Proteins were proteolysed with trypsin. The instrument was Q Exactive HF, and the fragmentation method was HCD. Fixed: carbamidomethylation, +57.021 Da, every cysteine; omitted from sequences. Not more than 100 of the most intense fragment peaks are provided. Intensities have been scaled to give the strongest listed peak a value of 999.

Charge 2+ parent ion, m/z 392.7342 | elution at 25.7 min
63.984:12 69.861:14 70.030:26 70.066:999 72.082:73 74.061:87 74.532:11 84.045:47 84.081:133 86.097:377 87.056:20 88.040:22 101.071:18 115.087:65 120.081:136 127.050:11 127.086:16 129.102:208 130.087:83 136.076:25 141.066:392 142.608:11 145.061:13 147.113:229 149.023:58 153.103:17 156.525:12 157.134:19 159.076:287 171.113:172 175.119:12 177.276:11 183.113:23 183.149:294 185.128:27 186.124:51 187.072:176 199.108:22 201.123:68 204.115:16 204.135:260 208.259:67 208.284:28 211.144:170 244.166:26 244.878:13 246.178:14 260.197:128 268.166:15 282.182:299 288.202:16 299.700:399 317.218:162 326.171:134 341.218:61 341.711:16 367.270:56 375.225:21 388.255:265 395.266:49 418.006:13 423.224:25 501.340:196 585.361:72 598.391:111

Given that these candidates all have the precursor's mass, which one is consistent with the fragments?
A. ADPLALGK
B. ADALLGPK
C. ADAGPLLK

The peptide is ADPLALGK (A). b and y ions matched in the spectrum: 8 for A, 5 for B and 5 for C.

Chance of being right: 99%
Peak identities: 70.07: Imm-P; 84.08: Imm-K-NH3; 86.10: Imm-L/I; 88.04: Imm-D; 129.10: y1-H2O+; 130.09: y1-NH3+; 147.11: y1+; 157.13: internal LA-CO; 159.08: a2+; 171.11: internal LG; 183.15: internal PL-CO; 185.13: internal LA; 186.12: y2-H2O+; 187.07: b2+; 204.14: y2+; 211.14: internal PL; 282.18: internal PLA; 299.70: y6++; 317.22: y3+; 326.17: internal DPL; 388.26: y4+; 395.27: internal PLAL; 501.34: y5+; 598.39: y6+